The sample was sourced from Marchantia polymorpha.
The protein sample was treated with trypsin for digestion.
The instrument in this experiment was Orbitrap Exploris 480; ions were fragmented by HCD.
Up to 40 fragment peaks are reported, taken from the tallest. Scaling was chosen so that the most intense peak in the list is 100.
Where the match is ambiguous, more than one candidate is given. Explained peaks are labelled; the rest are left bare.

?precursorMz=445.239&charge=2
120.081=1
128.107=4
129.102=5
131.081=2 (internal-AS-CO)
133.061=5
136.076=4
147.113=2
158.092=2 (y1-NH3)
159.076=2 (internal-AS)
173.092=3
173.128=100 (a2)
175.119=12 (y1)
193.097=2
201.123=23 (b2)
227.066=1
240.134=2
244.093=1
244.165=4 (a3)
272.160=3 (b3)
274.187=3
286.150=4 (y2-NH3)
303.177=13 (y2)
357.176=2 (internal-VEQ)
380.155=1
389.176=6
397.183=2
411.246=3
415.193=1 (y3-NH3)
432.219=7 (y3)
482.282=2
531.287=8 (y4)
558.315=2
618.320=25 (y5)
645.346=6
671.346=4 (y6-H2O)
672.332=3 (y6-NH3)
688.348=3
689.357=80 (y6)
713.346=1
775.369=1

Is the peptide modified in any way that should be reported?
No, nothing to report.

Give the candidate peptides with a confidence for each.
SIASVEQR (0.99)